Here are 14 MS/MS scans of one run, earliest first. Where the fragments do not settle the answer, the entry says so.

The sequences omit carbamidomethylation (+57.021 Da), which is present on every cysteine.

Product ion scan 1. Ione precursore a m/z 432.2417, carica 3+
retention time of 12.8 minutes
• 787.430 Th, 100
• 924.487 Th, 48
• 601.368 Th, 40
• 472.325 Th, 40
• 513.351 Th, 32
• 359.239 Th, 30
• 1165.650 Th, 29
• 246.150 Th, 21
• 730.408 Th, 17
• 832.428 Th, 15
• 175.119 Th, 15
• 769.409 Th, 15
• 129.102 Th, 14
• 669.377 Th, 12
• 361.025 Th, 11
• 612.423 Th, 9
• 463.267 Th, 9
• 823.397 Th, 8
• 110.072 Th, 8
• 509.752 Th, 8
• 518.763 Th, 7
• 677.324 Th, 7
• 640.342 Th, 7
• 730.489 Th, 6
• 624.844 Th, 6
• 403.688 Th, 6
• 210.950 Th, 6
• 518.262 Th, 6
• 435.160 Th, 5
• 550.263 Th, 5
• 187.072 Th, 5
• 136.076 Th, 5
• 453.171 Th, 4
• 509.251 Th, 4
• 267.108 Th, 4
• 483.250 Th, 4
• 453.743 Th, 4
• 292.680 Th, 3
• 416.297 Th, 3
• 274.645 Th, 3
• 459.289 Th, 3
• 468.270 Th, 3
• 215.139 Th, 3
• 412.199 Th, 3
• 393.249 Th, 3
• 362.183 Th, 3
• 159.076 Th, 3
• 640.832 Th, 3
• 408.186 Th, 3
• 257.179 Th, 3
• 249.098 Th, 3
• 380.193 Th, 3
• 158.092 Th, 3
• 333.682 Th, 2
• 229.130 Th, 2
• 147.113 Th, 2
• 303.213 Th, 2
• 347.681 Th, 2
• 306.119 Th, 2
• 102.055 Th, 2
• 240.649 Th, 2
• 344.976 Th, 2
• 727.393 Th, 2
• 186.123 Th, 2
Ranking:
1) KLEHGEELLAR | high, 99%
Interpreted peaks:
* 175.119 = y(1)
* 359.239 = y(3)
* 472.325 = y(4)
* 601.368 = y(5)
* 730.408 = y(6)
* 787.430 = y(7)
* 924.487 = y(8)
* 347.681 = b(6)^2
* 823.397 = b(7)
* 412.199 = b(7)^2
* 158.092 = y(1)-NH3
* 229.130 = y(2)-NH3
* 769.409 = y(7)-H2O
* 453.743 = y(8)-H2O^2
* 518.262 = y(9)-H2O^2
* 518.763 = y(9)-NH3^2
* 274.645 = b(5)-NH3^2
* 677.324 = b(6)-NH3
* 403.688 = b(7)-NH3^2
* 159.076 = GE-CO internal
* 187.072 = GE internal
* 249.098 = EH-H2O internal
* 267.108 = EH internal
* 362.183 = LEH-H2O internal
* 380.193 = LEH internal
* 453.171 = EHGE internal
* 102.055 = Imm-E
* 110.072 = Imm-H

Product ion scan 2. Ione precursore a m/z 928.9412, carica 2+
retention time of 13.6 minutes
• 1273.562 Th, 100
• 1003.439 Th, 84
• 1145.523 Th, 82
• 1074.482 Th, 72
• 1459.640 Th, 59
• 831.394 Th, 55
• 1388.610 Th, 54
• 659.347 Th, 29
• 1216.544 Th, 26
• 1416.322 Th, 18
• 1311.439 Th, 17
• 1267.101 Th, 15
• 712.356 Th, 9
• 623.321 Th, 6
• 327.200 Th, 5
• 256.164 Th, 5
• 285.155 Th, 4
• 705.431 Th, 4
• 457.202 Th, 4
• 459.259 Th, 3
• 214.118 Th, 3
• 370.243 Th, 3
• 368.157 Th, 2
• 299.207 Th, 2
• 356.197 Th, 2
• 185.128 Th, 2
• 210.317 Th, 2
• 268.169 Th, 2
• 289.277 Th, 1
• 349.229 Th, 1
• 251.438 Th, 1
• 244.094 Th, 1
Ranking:
1) LAAAAADGAAAGDGDAEAAAAR | high, 99%
Interpreted peaks:
* 459.259 = y(5)
* 659.347 = y(7)
* 831.394 = y(9)
* 1003.439 = y(11)
* 1074.482 = y(12)
* 1145.523 = y(13)
* 1216.544 = y(14)
* 1273.562 = y(15)
* 1388.610 = y(16)
* 1459.640 = y(17)
* 185.128 = b(2)
* 256.164 = b(3)
* 327.200 = b(4)
* 712.356 = b(9)
* 623.321 = b(8)-H2O
* 299.207 = a(4)
* 214.118 = AAA internal
* 244.094 = ADG internal
* 285.155 = AAAA internal

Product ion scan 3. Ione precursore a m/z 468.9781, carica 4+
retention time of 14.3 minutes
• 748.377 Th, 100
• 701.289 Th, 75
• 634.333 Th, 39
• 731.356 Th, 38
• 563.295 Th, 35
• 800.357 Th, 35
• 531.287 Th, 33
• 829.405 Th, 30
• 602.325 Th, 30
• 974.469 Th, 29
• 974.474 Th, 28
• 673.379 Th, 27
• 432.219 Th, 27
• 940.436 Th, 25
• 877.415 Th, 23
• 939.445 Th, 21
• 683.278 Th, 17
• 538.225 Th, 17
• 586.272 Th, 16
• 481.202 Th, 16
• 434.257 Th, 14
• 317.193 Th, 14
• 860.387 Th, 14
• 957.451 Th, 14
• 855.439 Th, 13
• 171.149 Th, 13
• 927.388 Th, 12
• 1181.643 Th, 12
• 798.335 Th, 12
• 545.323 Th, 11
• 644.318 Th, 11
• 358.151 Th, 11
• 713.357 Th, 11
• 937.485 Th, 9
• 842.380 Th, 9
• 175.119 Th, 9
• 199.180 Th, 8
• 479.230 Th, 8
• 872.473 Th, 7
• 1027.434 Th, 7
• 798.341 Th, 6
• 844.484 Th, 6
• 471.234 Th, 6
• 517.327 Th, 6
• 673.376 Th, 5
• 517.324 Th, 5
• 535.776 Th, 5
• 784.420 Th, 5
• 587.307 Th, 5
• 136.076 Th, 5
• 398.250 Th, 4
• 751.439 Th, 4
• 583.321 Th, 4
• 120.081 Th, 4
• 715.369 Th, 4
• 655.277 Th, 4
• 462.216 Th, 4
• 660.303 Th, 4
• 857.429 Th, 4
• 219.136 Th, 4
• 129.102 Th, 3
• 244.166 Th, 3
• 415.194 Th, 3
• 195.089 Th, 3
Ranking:
1) VVYGHLDDPENAEMKR | fairly high, 90%
Interpreted peaks:
* 175.119 = y(1)
* 434.257 = y(3)
* 563.295 = y(4)
* 634.333 = y(5)
* 748.377 = y(6)
* 877.415 = y(7)
* 974.474 = y(8)
* 731.356 = y(6)-NH3
* 860.387 = y(7)-NH3
* 957.451 = y(8)-NH3
* 479.230 = y(8)-NH3^2
* 171.149 = a(2)
* 358.151 = YGH internal
* 471.234 = YGHL internal
* 481.202 = HLDD internal
* 136.076 = Imm-Y

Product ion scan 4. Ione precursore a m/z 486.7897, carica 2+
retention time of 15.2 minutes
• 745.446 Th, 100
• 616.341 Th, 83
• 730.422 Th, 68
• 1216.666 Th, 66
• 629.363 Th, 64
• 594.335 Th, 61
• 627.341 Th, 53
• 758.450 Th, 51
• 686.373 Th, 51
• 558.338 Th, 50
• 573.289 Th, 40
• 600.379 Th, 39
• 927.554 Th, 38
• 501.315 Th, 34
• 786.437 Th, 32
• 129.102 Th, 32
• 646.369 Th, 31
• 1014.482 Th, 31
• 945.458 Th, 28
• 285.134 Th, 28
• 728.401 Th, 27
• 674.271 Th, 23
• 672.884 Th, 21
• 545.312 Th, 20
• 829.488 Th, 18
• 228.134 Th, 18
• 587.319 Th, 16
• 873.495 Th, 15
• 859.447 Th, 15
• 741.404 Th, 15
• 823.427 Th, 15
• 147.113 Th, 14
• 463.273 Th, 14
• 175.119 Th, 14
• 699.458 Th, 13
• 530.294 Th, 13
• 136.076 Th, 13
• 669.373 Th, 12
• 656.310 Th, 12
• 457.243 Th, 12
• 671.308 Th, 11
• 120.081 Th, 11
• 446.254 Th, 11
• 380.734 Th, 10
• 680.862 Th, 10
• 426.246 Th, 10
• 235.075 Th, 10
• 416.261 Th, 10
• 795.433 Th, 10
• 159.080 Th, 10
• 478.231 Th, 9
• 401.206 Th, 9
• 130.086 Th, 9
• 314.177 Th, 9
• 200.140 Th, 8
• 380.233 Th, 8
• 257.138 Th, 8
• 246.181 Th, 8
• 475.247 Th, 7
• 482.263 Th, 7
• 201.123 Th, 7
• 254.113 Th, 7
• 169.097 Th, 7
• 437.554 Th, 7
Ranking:
1) VQVTVAEVK | fairly high, 90%
Interpreted peaks:
* 147.113 = y(1)
* 246.181 = y(2)
* 646.369 = y(6)
* 745.446 = y(7)
* 873.495 = y(8)
* 228.134 = b(2)
* 129.102 = y(1)-H2O
* 130.086 = y(1)-NH3
* 200.140 = a(2)

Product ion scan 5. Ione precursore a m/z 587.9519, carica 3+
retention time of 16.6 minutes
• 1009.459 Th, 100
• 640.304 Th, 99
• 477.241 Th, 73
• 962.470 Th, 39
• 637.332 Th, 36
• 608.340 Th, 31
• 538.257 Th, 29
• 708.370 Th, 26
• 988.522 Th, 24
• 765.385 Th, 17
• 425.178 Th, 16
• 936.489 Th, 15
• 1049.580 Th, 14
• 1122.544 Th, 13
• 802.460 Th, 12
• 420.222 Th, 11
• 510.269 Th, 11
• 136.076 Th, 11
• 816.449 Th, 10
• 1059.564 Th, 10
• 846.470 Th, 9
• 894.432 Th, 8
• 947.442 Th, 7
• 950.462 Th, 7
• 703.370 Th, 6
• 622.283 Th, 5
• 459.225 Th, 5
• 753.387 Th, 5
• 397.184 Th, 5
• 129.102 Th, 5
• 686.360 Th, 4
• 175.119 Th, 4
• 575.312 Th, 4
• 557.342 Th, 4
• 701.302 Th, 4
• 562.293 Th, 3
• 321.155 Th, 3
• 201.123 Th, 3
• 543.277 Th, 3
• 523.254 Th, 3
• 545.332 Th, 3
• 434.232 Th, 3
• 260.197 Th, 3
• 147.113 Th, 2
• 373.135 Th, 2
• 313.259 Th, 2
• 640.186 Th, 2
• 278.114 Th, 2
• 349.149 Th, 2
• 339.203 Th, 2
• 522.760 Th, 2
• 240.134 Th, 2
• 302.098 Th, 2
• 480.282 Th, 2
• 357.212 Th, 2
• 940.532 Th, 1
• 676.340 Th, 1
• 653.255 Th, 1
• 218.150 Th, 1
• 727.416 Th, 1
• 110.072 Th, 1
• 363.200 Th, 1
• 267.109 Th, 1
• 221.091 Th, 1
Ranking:
1) TGEHIVAGEDIYGGTSR | high, 99%
Interpreted peaks:
* 175.119 = y(1)
* 363.200 = y(3)
* 420.222 = y(4)
* 477.241 = y(5)
* 640.304 = y(6)
* 753.387 = y(7)
* 425.178 = b(4)
* 538.257 = b(5)
* 637.332 = b(6)
* 708.370 = b(7)
* 765.385 = b(8)
* 894.432 = b(9)
* 1009.459 = b(10)
* 1122.544 = b(11)
* 459.225 = y(5)-H2O
* 397.184 = a(4)
* 510.269 = a(5)
* 221.091 = YG internal
* 267.109 = EH internal
* 278.114 = YGG internal
* 302.098 = GED internal
* 373.135 = AGED internal
* 110.072 = Imm-H
* 136.076 = Imm-Y

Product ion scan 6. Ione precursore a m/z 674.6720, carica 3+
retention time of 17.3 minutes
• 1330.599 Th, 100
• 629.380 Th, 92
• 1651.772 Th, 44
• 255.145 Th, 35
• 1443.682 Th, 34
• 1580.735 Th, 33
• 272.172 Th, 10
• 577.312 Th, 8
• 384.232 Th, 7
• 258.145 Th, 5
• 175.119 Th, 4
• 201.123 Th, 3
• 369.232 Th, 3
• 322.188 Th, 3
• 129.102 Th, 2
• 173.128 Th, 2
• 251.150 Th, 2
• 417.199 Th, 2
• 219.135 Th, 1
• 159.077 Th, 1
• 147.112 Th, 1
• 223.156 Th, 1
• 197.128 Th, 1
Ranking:
1) SAVIAHLPSAAEEADRDGGR | fairly high, 90%
Interpreted peaks:
* 175.119 = y(1)
* 1330.599 = y(13)
* 1443.682 = y(14)
* 1580.735 = y(15)
* 1651.772 = y(16)
* 159.077 = b(2)
* 258.145 = b(3)
* 223.156 = HL-CO internal
* 251.150 = HL internal
* 322.188 = IAH internal

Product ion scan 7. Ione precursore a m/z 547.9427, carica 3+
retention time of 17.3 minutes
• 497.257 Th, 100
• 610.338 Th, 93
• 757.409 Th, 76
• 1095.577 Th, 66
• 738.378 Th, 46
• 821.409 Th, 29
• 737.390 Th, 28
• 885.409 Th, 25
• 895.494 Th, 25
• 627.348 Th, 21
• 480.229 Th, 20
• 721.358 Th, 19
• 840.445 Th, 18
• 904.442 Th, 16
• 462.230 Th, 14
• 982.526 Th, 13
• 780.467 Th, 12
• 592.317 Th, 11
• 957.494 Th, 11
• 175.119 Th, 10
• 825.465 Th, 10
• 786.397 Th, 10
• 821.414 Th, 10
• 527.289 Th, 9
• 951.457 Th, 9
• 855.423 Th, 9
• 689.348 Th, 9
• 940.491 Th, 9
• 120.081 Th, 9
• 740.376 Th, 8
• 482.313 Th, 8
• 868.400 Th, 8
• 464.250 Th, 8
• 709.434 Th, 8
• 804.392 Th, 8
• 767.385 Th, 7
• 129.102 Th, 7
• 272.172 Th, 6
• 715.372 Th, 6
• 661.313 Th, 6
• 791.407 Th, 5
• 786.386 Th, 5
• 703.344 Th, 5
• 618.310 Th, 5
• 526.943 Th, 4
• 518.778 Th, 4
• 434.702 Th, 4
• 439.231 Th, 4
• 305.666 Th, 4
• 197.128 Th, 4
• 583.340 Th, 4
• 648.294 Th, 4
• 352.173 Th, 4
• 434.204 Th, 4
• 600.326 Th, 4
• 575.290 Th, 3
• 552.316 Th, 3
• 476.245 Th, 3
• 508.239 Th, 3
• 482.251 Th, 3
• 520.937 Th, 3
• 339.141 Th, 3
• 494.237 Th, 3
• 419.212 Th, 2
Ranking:
1) (-17.03)-QLKEQQM(+15.99)FIQGHR | high, 99%
Interpreted peaks:
* 175.119 = y(1)
* 497.257 = y(4)
* 610.338 = y(5)
* 757.409 = y(6)
* 904.442 = y(7)
* 305.666 = b(5)^2
* 738.378 = b(6)
* 885.409 = b(7)
* 352.173 = y(3)-NH3
* 480.229 = y(4)-NH3
* 740.376 = y(6)-NH3
* 840.445 = y(7)-CH4SO
* 464.250 = b(4)-H2O
* 721.358 = b(6)-NH3
* 821.414 = b(7)-CH4SO
* 434.204 = b(7)-H2O^2
* 434.702 = b(7)-NH3^2
* 197.128 = a(2)
* 821.409 = precursor^2
* 120.081 = Imm-F

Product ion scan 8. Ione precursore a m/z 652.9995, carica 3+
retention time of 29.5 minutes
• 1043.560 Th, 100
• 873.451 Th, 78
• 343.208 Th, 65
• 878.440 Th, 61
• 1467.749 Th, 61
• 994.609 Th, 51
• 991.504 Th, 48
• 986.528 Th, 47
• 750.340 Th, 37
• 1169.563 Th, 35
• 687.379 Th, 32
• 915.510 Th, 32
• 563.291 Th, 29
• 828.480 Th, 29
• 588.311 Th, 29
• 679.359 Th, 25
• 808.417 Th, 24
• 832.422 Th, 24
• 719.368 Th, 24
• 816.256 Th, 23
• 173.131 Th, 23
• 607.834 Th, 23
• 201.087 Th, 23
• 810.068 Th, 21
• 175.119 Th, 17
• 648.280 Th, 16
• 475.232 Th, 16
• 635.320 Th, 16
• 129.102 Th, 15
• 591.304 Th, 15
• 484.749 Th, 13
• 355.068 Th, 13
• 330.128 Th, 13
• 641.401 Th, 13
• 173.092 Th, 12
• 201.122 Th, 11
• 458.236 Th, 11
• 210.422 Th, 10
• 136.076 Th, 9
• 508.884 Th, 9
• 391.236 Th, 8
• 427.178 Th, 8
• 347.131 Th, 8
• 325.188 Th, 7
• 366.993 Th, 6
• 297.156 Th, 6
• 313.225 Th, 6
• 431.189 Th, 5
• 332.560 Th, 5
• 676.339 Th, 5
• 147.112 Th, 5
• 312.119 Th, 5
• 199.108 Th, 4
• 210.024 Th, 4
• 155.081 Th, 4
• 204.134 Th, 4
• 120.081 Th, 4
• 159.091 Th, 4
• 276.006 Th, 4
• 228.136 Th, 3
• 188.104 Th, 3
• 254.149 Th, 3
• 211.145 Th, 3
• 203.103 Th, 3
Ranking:
1) AEEAAQGSGLGLWTKDPAR | high, 99%
Interpreted peaks:
* 175.119 = y(1)
* 343.208 = y(3)
* 458.236 = y(4)
* 687.379 = y(6)
* 873.451 = y(7)
* 986.528 = y(8)
* 1043.560 = y(9)
* 679.359 = y(13)^2
* 201.087 = b(2)
* 330.128 = b(3)
* 1467.749 = y(14)-H2O
* 312.119 = b(3)-H2O
* 173.092 = a(2)
* 228.136 = GLG internal
* 159.091 = Imm-W

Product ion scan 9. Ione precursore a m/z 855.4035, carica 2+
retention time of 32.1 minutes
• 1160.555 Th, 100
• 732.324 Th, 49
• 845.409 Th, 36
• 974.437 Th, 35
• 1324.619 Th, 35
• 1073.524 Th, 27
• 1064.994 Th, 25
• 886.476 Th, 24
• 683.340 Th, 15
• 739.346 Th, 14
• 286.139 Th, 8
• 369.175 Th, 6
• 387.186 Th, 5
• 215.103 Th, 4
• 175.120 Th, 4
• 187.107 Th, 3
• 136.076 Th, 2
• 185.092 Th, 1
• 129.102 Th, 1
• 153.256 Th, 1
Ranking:
1) DVATYSVELGGAGDEAR | high, 99%
Interpreted peaks:
* 175.120 = y(1)
* 732.324 = y(8)
* 845.409 = y(9)
* 974.437 = y(10)
* 1073.524 = y(11)
* 1160.555 = y(12)
* 215.103 = b(2)
* 286.139 = b(3)
* 387.186 = b(4)
* 739.346 = y(15)-H2O^2
* 369.175 = b(4)-H2O
* 187.107 = a(2)
* 136.076 = Imm-Y

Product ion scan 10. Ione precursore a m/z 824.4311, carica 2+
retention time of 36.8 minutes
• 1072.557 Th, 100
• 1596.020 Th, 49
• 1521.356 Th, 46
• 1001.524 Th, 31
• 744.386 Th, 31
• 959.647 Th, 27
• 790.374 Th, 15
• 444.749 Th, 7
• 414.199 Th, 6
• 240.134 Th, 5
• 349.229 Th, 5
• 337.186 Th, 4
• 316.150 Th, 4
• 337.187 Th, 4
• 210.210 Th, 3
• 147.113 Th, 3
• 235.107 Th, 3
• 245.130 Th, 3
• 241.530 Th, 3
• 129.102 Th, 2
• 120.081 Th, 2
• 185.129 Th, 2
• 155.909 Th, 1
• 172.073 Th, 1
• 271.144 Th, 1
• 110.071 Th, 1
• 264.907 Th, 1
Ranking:
1) LSDFLAEKPELTER | fairly high, 90%
Interpreted peaks:
* 744.386 = y(6)
* 1072.557 = y(9)
* 316.150 = b(3)
* 1001.524 = b(9)
* 185.129 = LA internal
* 120.081 = Imm-F

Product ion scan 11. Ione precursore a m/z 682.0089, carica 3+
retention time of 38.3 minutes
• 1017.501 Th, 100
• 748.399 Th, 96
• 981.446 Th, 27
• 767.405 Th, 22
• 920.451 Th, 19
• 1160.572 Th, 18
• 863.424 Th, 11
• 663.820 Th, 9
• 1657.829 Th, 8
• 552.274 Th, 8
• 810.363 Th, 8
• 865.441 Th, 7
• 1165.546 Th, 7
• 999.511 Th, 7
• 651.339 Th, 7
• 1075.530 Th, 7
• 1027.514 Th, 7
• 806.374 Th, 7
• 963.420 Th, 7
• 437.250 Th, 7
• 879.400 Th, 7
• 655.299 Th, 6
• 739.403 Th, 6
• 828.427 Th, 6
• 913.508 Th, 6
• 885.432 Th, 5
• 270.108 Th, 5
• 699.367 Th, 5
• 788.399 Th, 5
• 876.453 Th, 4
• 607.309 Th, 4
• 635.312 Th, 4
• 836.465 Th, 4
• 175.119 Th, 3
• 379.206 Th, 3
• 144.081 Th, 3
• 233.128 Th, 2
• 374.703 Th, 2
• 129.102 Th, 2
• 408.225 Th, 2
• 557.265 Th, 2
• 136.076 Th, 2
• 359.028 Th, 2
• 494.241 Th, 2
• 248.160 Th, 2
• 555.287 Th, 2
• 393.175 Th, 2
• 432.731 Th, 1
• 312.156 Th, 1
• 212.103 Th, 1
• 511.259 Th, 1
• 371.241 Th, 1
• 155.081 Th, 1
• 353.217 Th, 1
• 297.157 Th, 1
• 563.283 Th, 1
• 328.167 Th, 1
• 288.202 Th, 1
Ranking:
1) GKEQGGPLPYPGDPVDVYR | high, 99%
Interpreted peaks:
* 175.119 = y(1)
* 437.250 = y(3)
* 552.274 = y(4)
* 651.339 = y(5)
* 748.399 = y(6)
* 374.703 = y(6)^2
* 863.424 = y(7)
* 920.451 = y(8)
* 1017.501 = y(9)
* 865.441 = y(16)^2
* 557.265 = b(6)
* 767.405 = b(8)
* 432.731 = b(9)^2
* 1027.514 = b(10)
* 297.157 = b(3)-H2O
* 155.081 = GP internal
* 212.103 = GGP internal
* 270.108 = PGD internal
* 312.156 = DPV internal
* 136.076 = Imm-Y

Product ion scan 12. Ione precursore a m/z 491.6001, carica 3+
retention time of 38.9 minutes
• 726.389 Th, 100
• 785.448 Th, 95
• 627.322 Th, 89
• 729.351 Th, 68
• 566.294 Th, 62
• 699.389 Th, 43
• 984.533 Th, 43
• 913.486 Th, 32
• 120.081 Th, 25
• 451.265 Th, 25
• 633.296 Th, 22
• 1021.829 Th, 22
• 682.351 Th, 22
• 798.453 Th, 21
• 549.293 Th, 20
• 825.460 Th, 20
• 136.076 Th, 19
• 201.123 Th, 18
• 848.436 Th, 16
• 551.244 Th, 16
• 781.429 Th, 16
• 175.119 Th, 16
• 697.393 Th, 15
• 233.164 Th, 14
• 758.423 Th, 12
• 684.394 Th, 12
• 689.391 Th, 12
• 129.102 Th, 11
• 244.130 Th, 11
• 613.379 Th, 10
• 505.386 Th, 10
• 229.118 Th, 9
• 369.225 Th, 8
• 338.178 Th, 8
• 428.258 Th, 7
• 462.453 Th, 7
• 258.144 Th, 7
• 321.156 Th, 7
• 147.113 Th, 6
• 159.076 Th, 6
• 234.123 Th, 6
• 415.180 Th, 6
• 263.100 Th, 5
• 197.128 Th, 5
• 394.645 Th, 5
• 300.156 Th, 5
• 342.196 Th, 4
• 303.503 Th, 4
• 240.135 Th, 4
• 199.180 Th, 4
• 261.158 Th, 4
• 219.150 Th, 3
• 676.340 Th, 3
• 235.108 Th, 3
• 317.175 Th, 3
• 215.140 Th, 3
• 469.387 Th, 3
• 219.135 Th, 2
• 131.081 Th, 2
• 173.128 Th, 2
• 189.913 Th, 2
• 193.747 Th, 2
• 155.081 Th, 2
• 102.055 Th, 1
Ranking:
1) LFDLADVANRNPK | high, 99%
Interpreted peaks:
* 147.113 = y(1)
* 699.389 = y(6)
* 798.453 = y(7)
* 913.486 = y(8)
* 984.533 = y(9)
* 261.158 = b(2)
* 129.102 = y(1)-H2O
* 682.351 = y(6)-NH3
* 781.429 = y(7)-NH3
* 549.293 = b(10)-H2O^2
* 233.164 = a(2)
* 300.156 = DLA internal
* 415.180 = DLAD internal
* 120.081 = Imm-F
Apparently also in the isolation window: SAVVGTFFR, charge 2, m/z 492.27; its peaks: b(2) 159.076, y(1) 175.119, b(3) 258.144, y(5) 627.322, y(6) 726.389, y(7) 825.460

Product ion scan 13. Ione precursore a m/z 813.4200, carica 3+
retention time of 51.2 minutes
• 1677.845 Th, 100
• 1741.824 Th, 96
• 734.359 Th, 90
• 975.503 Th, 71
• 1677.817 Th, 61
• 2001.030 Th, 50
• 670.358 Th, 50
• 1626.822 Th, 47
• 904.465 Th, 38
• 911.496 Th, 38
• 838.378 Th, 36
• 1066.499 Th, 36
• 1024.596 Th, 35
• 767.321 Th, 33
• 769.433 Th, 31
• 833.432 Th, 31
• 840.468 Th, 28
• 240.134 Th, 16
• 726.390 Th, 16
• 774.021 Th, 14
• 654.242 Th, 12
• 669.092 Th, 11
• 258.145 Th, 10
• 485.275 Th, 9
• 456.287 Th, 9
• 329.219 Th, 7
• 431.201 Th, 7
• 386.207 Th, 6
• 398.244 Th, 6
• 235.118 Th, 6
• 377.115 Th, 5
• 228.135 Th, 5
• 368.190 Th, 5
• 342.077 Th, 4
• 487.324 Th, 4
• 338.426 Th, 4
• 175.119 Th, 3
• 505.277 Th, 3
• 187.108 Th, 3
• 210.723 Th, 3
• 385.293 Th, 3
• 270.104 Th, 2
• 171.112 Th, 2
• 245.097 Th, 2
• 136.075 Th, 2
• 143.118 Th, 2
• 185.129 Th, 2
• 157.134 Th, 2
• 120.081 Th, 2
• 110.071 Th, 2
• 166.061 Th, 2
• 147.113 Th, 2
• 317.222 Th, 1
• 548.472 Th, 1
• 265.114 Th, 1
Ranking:
1) VSAVQVIPHCCVLAAVGQGM(+15.99)VAR | fairly high, 90%
Interpreted peaks:
* 175.119 = y(1)
* 734.359 = y(7)
* 833.432 = y(8)
* 904.465 = y(9)
* 975.503 = y(10)
* 1741.824 = y(16)
* 187.108 = b(2)
* 258.145 = b(3)
* 485.275 = b(5)
* 670.358 = y(7)-CH4SO
* 769.433 = y(8)-CH4SO
* 840.468 = y(9)-CH4SO
* 1024.596 = y(11)-CH4SO
* 240.134 = b(3)-H2O
* 228.135 = AVG internal
* 110.071 = Imm-H

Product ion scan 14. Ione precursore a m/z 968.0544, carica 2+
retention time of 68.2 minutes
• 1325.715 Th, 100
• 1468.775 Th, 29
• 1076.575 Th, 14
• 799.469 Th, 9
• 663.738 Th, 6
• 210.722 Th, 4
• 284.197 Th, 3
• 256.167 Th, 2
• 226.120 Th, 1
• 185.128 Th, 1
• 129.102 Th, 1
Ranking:
1) ALVALAAPQSVDLVGNQIR | low, 60%
Interpreted peaks:
* 799.469 = y(7)
* 1325.715 = y(12)
* 185.128 = b(2)
* 284.197 = b(3)
* 226.120 = PQ internal
* 256.167 = ALA internal

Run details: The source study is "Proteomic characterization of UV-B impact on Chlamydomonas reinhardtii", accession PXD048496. The specimen is from Chlamydomonas reinhardtii. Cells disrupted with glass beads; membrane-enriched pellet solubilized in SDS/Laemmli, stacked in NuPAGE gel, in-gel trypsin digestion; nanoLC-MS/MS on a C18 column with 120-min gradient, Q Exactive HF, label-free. Recorded for this sample: material: cells, membrane-enriched pellet; treatment: control (UV-B blocked); time: 16 h; medium: High Salt Medium. Digestion was done with trypsin. Measured on Q Exactive HF.